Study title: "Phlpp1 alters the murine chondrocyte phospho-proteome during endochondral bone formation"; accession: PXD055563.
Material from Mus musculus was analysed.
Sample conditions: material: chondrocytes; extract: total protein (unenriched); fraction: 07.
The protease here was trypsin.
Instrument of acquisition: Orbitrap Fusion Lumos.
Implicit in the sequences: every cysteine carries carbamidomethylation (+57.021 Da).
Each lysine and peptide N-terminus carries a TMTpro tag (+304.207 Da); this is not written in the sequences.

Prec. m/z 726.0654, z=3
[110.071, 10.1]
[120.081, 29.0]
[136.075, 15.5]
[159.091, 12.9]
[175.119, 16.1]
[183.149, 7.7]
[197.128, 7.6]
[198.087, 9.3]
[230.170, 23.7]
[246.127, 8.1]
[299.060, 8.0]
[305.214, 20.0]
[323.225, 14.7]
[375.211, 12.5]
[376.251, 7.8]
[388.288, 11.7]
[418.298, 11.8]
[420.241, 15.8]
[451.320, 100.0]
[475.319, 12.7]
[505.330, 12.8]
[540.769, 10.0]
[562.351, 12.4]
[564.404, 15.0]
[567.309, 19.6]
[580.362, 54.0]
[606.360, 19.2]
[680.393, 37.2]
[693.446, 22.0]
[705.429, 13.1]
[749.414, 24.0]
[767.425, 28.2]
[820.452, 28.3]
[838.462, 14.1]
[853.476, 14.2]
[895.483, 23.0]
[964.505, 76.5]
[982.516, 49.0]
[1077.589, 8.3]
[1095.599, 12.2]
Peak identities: y1 (451.32) | y2 (580.36) | y3 (693.45) | y4 (853.48) | b1 (420.24) | b2 (567.31) | b3 (680.39) | b4 (767.43) | b5 (838.46) | b6 (895.48) | b7 (982.52) | b8 (1095.60) | y2-18 (562.35) | b4-18 (749.41) | b5-18 (820.45) | b7-18 (964.51) | b8-18 (1077.59) | imm F (120.08) | cleaved tag (305.21)
Assignment: DFLSAGSLVECLEK [near certain, 99%]
PTMs: only the fixed ones; Formula: C84[13C]14H160N18[15N]4O30S; Mass error: +0.1 ppm; Cleavages seen: 12 of 13; Source protein: Myb/SANT-like DNA-binding domain-containing protein 2 (Msantd2, Q6NZR2); Residues: 536-549; Observed mass: 2175.174 Da; Residues the ladder does not order: V9-E10